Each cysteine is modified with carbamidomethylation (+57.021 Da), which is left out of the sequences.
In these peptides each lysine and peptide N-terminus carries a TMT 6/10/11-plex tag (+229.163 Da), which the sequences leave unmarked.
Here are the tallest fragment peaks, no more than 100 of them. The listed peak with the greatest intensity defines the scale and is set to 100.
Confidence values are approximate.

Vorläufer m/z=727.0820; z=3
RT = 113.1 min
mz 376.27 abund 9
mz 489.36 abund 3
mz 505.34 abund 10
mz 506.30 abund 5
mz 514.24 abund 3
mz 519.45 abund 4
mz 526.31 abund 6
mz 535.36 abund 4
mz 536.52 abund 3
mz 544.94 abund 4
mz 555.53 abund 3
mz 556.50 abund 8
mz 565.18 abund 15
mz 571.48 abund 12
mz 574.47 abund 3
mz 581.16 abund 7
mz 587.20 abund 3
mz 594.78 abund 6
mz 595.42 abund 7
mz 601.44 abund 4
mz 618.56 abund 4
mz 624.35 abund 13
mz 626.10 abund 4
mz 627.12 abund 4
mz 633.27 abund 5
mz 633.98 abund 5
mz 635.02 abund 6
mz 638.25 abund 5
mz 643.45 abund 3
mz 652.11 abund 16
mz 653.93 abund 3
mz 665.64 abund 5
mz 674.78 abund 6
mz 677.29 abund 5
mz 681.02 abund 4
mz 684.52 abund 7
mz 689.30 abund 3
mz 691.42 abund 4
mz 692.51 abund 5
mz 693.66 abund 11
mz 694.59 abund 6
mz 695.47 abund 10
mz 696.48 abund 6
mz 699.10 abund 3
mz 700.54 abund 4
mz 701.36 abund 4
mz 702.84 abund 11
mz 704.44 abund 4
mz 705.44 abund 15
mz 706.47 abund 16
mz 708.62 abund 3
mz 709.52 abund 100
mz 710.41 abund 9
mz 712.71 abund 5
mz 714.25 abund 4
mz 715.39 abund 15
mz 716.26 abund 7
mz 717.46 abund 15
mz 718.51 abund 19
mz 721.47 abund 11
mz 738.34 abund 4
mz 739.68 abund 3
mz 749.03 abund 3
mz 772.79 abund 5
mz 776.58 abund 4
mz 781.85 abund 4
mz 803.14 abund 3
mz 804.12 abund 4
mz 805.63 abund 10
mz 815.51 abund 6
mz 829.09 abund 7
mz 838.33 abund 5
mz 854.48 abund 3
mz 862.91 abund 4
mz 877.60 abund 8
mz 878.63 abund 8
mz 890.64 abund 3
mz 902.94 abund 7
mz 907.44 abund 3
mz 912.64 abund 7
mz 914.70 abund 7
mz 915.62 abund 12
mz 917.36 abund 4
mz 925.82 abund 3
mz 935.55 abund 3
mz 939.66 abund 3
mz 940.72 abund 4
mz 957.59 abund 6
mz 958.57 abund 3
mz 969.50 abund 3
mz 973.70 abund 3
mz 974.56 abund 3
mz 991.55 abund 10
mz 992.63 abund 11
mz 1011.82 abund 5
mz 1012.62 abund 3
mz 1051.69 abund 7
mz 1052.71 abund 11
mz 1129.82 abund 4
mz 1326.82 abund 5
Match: LVLEMVHHNTASLEK (confident)
Mass error: +0.2 ppm | Bond coverage: 9 of 14 | Source protein: Tyrosine-protein kinase BAZ1B (BAZ1B, Q9UIG0) | Protein positions: 87-101 | Organism: Homo sapiens | Measured neutral mass: 2178.224 Da | Residues the ladder does not order: L1-E4, V6-H7, S12-L13
Fragment matches: y1 (376.27), y2 (505.34), y4 (705.44), y5 (776.58), y6 (877.60), y7 (991.55), y8²⁺ (565.18), b4 (684.52), b5 (815.51), b7 (1051.69), b7²⁺ (526.31), b9²⁺ (652.11), b10²⁺ (702.84), y9-H2O²⁺ (624.35), b10-H2O²⁺ (693.66), precursor-H2O³⁺ (721.47)

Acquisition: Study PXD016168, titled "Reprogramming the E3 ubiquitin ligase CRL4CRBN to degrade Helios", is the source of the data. Species of origin: Homo sapiens. Proteins were digested with trypsin. Fragmentation by CID; spectra measured on Orbitrap Fusion Lumos. Low-resolution MS/MS; allow 0.5 m/z on fragment masses.